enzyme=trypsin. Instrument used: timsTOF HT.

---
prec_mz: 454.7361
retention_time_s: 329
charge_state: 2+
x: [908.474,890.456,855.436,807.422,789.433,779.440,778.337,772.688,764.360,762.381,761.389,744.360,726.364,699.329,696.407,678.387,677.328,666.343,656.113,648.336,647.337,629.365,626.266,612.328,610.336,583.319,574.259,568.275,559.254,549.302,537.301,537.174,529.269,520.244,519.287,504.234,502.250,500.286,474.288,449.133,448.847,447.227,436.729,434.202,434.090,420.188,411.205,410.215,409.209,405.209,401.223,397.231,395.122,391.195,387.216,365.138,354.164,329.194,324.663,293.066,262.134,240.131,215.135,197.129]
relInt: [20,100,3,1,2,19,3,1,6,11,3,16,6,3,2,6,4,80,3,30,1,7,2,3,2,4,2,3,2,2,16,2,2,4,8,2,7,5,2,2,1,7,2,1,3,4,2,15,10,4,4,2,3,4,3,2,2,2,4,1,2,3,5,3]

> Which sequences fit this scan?
EIEKFDK
Estimated confidence: confident

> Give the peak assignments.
{"409.209": "y(3)", "537.301": "y(4)", "666.343": "y(5)", "779.440": "y(6)", "647.337": "b(5)", "762.381": "b(6)", "391.195": "y(3)-H2O", "519.287": "y(4)-H2O", "648.336": "y(5)-H2O", "354.164": "b(3)-H2O", "744.360": "b(6)-H2O", "215.135": "a(2)", "908.474": "p"}

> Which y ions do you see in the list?
y3, y4, y5 and y6.

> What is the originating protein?
Thymosin beta-4 (TMSB4, Q95274), residues 9 to 15; it is shared, with other genes numbering 1.

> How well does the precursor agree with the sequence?
With a calculated m/z of 454.7398, the error comes to -8.2 ppm.